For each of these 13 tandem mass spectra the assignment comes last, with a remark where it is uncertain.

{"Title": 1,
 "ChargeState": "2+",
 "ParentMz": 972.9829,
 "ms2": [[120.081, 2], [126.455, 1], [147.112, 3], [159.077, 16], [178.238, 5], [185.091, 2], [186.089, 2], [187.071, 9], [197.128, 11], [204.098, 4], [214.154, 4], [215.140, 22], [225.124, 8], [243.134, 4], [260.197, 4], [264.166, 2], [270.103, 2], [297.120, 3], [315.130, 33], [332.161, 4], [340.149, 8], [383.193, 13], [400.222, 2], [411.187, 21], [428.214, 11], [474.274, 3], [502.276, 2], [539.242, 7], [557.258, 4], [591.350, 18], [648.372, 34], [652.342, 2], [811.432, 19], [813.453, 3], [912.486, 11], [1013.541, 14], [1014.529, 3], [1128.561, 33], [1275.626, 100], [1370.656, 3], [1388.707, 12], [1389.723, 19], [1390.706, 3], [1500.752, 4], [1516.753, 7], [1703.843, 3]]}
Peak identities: 120.08 = imm F, 147.11 = y(1), 159.08 = int. N(deam)A-28, 185.09 = int. PS, 187.07 = int. N(deam)A, 215.14 = a(2), 225.12 = b(2)-18, 243.13 = b(2), 260.20 = y(2), 315.13 = int. N(deam)AQ, 332.16 = int. PSF, 340.15 = b(3)-18, 411.19 = b(4)-18, 428.21 = int. IN(deam)AQ, 539.24 = b(5)-18, 557.26 = b(5), 591.35 = y(5), 648.37 = y(6), 811.43 = y(7), 912.49 = y(8), 1013.54 = y(9), 1128.56 = y(10), 1275.63 = y(11), 1388.71 = y(12), 1516.75 = y(13)
Best candidate: EIN(deam)AQIFDTTYGPSFIK
Confidence in the match: 90%

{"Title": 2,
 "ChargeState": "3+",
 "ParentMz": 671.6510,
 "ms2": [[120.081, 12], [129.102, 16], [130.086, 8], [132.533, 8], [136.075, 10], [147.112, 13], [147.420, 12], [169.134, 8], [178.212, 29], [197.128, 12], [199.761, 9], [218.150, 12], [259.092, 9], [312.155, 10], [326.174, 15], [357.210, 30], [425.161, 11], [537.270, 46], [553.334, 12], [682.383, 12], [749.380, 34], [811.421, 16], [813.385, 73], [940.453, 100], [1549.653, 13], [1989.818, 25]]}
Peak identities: 120.08 = imm F, 129.10 = y(1)-18, 130.09 = y(1)-17, 147.11 = y(1), 169.13 = int. VP-28, 197.13 = int. VP, 218.15 = y(2), 259.09 = int. EE, 326.17 = int. EVP, 357.21 = b(3), 537.27 = y(5), 553.33 = b(5), 682.38 = b(6), 749.38 = y(7)-64, 811.42 = b(7), 813.39 = y(7), 940.45 = b(8)
Best candidate: KEVPVEEEMQFETAM(ox)AK via the M+1 peak
Confidence in the match: 99%

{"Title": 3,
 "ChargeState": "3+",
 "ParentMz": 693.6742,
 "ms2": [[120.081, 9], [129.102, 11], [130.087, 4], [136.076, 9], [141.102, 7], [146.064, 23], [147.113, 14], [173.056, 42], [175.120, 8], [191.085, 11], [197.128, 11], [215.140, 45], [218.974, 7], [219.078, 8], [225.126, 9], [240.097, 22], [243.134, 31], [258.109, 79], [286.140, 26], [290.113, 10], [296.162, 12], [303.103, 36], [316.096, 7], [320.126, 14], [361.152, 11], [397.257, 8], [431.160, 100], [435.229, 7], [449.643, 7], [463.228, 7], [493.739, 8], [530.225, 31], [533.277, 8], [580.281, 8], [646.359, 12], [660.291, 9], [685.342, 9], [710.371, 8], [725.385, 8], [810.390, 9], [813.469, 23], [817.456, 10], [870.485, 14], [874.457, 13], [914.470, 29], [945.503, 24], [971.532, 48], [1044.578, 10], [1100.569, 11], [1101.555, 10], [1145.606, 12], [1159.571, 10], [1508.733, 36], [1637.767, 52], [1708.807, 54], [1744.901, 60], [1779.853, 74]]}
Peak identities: 129.10 = y(1)-18, 130.09 = y(1)-17, 147.11 = y(1), 191.09 = a(2), 219.08 = b(2), 286.14 = int. VAD, 316.10 = b(3)-18, 431.16 = b(4), 463.23 = int. PDIH, 533.28 = y(5), 646.36 = y(6), 660.29 = b(12)^2, 710.37 = y(13)^2, 874.46 = y(8), 945.50 = y(9), 1044.58 = y(10), 1145.61 = y(11), 1744.90 = y(16)
Best candidate: MSDPDIHHTVADILANSNK via the M+1 peak
Confidence in the match: 99%

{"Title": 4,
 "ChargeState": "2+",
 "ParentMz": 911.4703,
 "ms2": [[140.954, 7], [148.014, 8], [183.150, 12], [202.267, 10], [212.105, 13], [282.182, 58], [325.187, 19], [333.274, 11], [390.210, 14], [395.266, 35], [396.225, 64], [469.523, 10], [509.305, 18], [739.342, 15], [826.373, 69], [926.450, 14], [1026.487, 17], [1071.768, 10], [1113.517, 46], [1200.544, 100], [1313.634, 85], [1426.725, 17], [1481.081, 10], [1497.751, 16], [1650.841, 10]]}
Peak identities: 212.11 = b(2), 282.18 = int. PLA, 325.19 = b(3), 390.21 = y(4), 395.27 = int. PLAL, 396.23 = b(4), 509.31 = b(5), 739.34 = y(7), 826.37 = y(8), 1026.49 = y(10), 1113.52 = y(11), 1200.54 = y(12), 1313.63 = y(13), 1426.73 = y(14), 1497.75 = y(15)
Best candidate: (carb)-APLALLSSTVSGYEGTGR
Confidence in the match: 75%

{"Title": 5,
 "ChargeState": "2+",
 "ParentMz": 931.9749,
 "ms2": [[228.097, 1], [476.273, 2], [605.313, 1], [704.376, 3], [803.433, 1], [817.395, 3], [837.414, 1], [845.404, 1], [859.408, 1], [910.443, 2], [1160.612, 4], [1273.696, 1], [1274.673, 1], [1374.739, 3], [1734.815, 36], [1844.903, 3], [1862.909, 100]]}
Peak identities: 228.10 = b(3)-18, 476.27 = y(4), 605.31 = y(5), 704.38 = y(6), 1160.61 = y(10), 1273.70 = y(11), 1374.74 = y(12)
Best candidate: SSANQTIEDIVVESELK via the M+1 peak
Confidence in the match: 90%

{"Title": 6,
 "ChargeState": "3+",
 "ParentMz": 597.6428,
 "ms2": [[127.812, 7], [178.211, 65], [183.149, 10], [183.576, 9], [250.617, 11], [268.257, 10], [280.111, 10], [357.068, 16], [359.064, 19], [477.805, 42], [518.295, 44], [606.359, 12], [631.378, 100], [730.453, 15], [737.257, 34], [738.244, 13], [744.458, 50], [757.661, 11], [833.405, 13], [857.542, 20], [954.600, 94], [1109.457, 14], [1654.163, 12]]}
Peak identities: 280.11 = a(2), 477.81 = y(9)^2, 631.38 = y(6), 737.26 = b(6), 744.46 = y(7), 857.54 = y(8), 954.60 = y(9)
Best candidate: C(cam)FDAQDVPLLQATIAK via the M+1 peak
Confidence in the match: 90%

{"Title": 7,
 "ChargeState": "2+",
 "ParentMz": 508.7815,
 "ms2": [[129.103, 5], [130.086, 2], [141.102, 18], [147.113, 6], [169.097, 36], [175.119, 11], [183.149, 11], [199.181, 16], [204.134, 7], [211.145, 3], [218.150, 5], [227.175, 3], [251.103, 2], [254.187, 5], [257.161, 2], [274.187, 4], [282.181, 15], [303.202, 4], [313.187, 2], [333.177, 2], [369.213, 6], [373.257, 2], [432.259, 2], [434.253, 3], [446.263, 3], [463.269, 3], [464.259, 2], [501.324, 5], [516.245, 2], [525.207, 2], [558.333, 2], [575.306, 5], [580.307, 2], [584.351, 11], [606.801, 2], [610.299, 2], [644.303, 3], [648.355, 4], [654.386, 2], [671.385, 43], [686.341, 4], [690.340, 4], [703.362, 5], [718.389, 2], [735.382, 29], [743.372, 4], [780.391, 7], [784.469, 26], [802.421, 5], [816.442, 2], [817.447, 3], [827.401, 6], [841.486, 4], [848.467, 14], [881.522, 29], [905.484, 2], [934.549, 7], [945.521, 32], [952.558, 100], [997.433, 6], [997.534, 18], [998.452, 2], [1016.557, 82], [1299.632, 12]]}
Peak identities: 129.10 = y(1)-18, 130.09 = y(1)-17, 147.11 = y(1), 218.15 = y(2), 313.19 = b(3), 333.18 = y(3), 446.26 = y(4), 575.31 = y(5), 686.34 = y(6)-17, 703.36 = y(6), 780.39 = b(7)-18, 816.44 = y(7), 817.45 = y(7) isotope
Best candidate: QALQELDAK via the M+1 peak
Confidence in the match: 90%

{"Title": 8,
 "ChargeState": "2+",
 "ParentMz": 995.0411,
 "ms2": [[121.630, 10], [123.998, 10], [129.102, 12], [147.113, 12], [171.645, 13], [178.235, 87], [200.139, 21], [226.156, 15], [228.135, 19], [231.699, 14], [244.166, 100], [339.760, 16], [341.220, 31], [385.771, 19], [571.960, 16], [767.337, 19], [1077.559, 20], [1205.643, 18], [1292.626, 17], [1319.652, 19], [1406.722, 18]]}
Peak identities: 129.10 = y(1)-18, 147.11 = y(1), 200.14 = a(2), 226.16 = y(2)-18, 228.14 = b(2), 244.17 = y(2), 341.22 = b(3), 1077.56 = b(10), 1205.64 = b(11), 1319.65 = b(12)
Best candidate: NLIIHNN(deam)GSIQNIEAIPK
Confidence in the match: 60%
Lower-ranked matches: NLIIHN(deam)NGSIQNIEAIPK (prob. 20%); NLIIHNNGSIQN(deam)IEAIPK (prob. 10%)
These differ only in where the modification sits.

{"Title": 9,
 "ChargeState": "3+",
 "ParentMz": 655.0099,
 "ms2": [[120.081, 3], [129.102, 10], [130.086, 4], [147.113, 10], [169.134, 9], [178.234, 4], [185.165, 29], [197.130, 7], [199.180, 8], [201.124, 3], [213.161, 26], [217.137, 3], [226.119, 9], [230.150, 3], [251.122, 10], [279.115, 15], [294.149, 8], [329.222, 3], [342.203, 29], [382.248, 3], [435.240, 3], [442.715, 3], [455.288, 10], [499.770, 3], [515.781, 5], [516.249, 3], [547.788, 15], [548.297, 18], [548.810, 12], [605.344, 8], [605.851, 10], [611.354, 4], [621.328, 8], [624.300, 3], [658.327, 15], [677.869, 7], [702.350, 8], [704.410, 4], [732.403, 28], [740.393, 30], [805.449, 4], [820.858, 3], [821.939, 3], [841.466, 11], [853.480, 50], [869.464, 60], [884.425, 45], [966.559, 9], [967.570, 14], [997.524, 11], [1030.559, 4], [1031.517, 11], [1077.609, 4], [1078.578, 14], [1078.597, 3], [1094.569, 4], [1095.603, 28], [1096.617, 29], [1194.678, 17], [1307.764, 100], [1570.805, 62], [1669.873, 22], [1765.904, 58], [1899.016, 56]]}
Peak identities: 120.08 = imm F, 129.10 = y(1)-18, 130.09 = y(1)-17, 147.11 = y(1), 230.15 = y(2)-64, 294.15 = y(2), 329.22 = y(3)-64, 435.24 = b(7)^2, 547.79 = b(9)^2, 621.33 = b(10)^2, 677.87 = b(11)^2, 702.35 = int. PQFITD, 704.41 = a(6), 732.40 = b(6), 805.45 = y(7)-64, 841.47 = a(7), 869.46 = b(7), 1030.56 = y(9)-64, 1094.57 = b(9), 1570.81 = b(13), 1669.87 = b(14)
Best candidate: IRDAYIHPQFITDVM(ox)K
Confidence in the match: 99%

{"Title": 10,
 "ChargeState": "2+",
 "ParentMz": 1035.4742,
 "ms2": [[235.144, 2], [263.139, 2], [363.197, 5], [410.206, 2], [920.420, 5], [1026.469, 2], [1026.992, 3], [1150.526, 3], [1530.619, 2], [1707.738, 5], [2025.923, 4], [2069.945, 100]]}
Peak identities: 235.14 = a(2), 263.14 = b(2), 363.20 = y(3), 410.21 = b(3), 920.42 = b(7), 1026.47 = p-18^2, 1150.53 = y(11), 1530.62 = y(14)-17, 1707.74 = b(15), 2069.95 = p
Best candidate: YVFLPYDNASVATEDTSR plus a sodium ion in place of a proton (+21.982 Da), site not determined
Confidence in the match: 40%

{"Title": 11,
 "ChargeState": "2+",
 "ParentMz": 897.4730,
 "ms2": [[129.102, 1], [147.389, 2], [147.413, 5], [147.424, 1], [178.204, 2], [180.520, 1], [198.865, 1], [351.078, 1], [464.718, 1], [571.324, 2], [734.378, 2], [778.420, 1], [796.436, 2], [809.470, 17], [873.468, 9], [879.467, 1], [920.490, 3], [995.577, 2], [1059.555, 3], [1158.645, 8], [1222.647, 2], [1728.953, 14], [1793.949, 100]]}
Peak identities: 571.32 = b(6), 734.38 = b(7), 809.47 = y(8)-64, 873.47 = y(8), 920.49 = b(9), 995.58 = y(10)-64, 1059.56 = y(10), 1222.65 = y(11)
Best candidate: KSGGQIYSVPIGGM(ox)VQR via the M+1 peak
Confidence in the match: 55%

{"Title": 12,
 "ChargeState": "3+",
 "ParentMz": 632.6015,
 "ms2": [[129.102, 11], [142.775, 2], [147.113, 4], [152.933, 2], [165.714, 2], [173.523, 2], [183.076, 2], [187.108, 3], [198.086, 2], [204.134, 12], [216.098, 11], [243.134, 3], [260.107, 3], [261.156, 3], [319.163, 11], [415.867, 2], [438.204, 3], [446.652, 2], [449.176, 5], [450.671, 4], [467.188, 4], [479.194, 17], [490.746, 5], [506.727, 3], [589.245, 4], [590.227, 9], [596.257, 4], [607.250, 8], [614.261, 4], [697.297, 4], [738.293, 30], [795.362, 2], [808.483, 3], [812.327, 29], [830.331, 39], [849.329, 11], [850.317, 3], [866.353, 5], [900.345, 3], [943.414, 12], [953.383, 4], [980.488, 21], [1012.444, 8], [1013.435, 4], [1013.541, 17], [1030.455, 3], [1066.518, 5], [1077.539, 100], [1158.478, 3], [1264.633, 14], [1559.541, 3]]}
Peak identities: 129.10 = y(1)-18, 147.11 = y(1), 183.08 = b(2)-18, 187.11 = y(2)-17, 198.09 = int. SQ-18, 204.13 = y(2), 216.10 = int. SQ, 260.11 = int. QM, 319.16 = y(3), 449.18 = b(4)-18, 467.19 = b(4), 479.19 = y(4), 506.73 = b(9)-18^2, 590.23 = y(5)-17, 607.25 = y(5), 614.26 = b(5), 697.30 = b(6)-18, 738.29 = y(6), 812.33 = b(7)-18, 830.33 = b(7), 849.33 = y(7)-17, 866.35 = y(7), 943.41 = b(8), 953.38 = y(8), 1012.44 = b(9)-18, 1030.46 = b(9)
Best candidate: EAEHFTDLSQMQC(cam)N(deam)GK
Confidence in the match: 99%

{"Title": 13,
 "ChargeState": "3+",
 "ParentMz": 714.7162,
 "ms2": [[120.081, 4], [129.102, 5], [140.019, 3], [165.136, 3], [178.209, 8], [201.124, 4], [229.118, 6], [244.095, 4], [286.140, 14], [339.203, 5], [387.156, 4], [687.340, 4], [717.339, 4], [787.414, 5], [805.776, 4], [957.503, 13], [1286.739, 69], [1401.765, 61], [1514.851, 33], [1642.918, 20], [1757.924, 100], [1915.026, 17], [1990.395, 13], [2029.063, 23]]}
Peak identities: 201.12 = a(2), 229.12 = b(2), 244.10 = int. DQ, 286.14 = b(3), 717.34 = y(6)-17, 957.50 = y(17)^2, 1286.74 = y(11), 1401.77 = y(12), 1514.85 = y(13), 1642.92 = y(14), 1757.92 = y(15), 2029.06 = y(18)
Best candidate: IDGVDQLN(deam)NILVIGMTNRR
Confidence in the match: 65%
Lower-ranked matches: IDGVDQLNN(deam)ILVIGMTNRR (prob. 15%); IDGVDQLNNILVIGMTN(deam)RR (prob. 5%)
These differ only in where the modification sits.

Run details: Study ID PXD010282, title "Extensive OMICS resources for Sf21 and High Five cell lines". Species in the dataset: Spodoptera frugiperda and Trichoplusia ni. The digest was prepared with trypsin. Note that fragments of known charge are reported as if singly charged.